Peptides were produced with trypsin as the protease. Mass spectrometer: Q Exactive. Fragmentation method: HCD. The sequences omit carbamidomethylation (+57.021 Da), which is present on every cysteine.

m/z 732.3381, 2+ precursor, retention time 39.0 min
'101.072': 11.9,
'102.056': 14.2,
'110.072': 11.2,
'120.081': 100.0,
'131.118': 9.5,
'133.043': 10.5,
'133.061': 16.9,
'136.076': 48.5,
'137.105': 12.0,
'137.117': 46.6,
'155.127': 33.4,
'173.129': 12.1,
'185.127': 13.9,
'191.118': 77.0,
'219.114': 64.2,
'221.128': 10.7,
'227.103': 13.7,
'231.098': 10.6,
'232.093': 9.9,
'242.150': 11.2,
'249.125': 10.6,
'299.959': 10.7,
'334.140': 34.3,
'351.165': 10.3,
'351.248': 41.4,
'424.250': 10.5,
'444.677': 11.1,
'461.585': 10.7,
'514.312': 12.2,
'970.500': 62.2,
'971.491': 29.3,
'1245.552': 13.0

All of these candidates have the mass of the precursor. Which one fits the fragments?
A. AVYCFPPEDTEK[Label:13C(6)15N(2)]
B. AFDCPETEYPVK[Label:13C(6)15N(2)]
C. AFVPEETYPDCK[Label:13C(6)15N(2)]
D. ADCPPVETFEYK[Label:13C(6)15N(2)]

Answer B: AFDCPETEYPVK[Label:13C(6)15N(2)].

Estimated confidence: very high, 99%
Identified fragments:
| m/z | ion |
|---|---|
| 102.056 | Imm-E |
| 120.081 | Imm-F |
| 133.043 | Imm-C(cam) |
| 136.076 | Imm-Y |
| 137.117 | y1-18 |
| 155.127 | y1 |
| 191.118 | a2 |
| 219.114 | b2 |
| 227.103 | int(PE) |
| 231.098 | int(ET) |
| 334.140 | b3 |
| 351.248 | y3 |
| 514.312 | y4 |
| 970.500 | y8 |
| 1245.552 | y10 |